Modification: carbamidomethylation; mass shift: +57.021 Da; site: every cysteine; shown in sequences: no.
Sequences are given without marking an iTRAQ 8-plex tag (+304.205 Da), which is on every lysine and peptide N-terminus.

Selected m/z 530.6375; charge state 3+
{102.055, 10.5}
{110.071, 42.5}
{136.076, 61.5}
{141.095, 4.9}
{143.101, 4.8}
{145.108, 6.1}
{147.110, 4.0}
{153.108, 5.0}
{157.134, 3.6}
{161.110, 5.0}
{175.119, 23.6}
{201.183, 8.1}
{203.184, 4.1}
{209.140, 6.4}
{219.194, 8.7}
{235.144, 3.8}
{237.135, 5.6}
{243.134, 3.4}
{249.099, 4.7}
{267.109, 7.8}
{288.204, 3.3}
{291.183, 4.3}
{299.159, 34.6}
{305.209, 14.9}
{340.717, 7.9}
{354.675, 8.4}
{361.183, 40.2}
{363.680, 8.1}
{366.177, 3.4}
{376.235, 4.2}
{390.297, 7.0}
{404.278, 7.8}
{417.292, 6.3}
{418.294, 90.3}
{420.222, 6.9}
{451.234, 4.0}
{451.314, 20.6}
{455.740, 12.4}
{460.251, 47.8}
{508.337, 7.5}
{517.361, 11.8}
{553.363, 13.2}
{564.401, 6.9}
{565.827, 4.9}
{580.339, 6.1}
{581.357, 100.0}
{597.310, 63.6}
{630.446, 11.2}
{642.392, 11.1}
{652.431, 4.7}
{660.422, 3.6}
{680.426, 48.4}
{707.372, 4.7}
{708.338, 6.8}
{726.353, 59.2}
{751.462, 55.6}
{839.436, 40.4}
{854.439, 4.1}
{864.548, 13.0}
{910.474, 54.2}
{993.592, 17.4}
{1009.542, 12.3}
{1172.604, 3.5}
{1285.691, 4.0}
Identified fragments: y1 +R 175.119; y3 +GE 361.183; y4 +V 460.251; y5 +H 597.310; y5²⁺ 299.159; y6 +E 726.353; y6²⁺ 363.680; y7 +L 839.436; y7²⁺ 420.222; y8 +A 910.474; y8²⁺ 455.740; y9 +V 1009.542; y10 +Y 1172.604; b1 +L 418.294; b2 +Y 581.357; b3 +V 680.426; b4 +A 751.462; b5 +L 864.548; b6 +E 993.592; b7²⁺ +H 565.827; y6-H2O 708.338; y6-H2O²⁺ 354.675; a1 390.297; a2 553.363; a3 652.431; int HV-CO 209.140; int HV 237.135; int LE 243.134; int EH-H2O 249.099; int EH 267.109; int EHV 366.177; immonium E 102.055; immonium H 110.071; immonium Y 136.076
Suggested sequence: LYVALEHVGER
ID confidence: 99%
Lower-ranked matches: -
Elemental formula: C65[13C]7H116N19[15N]O20
Explained intensity: 82%
Cleavages seen: 9 of 10
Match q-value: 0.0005
Precursor neutral mass: 1588.891 Da

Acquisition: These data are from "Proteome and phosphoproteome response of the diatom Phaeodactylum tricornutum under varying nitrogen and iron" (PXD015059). This one is from Phaeodactylum tricornutum. Recorded for this sample: material: cells. Proteins were digested with trypsin. Data acquired on LTQ Orbitrap Velos.